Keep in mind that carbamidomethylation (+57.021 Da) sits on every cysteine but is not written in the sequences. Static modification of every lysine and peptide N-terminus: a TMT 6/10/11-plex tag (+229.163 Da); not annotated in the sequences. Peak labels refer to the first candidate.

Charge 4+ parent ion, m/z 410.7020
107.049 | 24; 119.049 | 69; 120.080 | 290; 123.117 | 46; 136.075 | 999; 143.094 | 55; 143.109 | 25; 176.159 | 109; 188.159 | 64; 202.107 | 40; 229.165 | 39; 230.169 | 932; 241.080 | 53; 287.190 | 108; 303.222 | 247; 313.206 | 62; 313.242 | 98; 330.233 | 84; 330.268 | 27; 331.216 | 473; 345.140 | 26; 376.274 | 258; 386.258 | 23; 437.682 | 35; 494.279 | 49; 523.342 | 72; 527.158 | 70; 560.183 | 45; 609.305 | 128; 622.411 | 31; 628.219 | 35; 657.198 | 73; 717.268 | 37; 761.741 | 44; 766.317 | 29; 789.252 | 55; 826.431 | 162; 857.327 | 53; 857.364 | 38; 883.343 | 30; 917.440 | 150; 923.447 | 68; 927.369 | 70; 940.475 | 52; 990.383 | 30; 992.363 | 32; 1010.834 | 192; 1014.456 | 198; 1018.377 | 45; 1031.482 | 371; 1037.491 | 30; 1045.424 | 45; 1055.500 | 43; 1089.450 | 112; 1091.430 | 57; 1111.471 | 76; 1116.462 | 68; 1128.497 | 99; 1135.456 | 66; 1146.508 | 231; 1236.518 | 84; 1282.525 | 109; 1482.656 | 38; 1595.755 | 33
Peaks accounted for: none made
Candidate sequences: no reliable match

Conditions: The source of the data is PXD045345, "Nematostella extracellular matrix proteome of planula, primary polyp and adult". The sample derives from Nematostella vectensis. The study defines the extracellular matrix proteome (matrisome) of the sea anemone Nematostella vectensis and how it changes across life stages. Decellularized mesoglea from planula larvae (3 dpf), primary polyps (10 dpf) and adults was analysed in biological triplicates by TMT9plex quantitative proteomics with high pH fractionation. Mesoglea decellularized with N-lauryl-sarcosinate and water washes; proteins solubilized in 1 M DTT at 90 °C, TCA precipitated, SP3 trypsin digestion, TMT10plex labelling pooled as TMT9plex, offline high pH RP fractionation, LC-MS/MS on Q Exactive. Conditions of this sample: material: decellularized mesoglea (extracellular matrix). For digestion, trypsin was used. Run on Q Exactive.